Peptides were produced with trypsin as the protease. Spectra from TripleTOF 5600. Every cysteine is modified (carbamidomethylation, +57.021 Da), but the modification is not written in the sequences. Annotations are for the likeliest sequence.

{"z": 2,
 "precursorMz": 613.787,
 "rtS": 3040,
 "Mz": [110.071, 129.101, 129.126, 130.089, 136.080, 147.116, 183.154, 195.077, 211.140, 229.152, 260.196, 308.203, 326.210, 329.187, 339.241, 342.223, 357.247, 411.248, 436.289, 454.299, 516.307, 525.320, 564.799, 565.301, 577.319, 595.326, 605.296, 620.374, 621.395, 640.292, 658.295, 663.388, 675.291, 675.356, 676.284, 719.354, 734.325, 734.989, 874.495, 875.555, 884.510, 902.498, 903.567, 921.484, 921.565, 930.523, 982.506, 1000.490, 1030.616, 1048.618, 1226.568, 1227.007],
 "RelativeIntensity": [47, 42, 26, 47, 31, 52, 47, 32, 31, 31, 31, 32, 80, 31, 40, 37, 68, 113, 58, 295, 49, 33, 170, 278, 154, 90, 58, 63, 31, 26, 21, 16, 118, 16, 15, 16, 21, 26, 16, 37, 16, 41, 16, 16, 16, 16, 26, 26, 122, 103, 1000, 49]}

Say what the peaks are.
260.196 y2
357.247 y3
454.299 y4
342.223 b3
129.101 y1-H2O
436.289 y4-H2O
620.374 y6-H3PO4
1000.490 y9-H3PO4
411.248 b4-H3PO4
675.291 b6-H3PO4
564.799 precursor-H3PO4^2
1226.568 precursor

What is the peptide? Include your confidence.
KGRS(+79.97)PS(+79.97)PPLK
Posterior probability: 0.99
Could also be: none close

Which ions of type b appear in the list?
b3.

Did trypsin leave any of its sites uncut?
2 left uncut: after K1 and R3.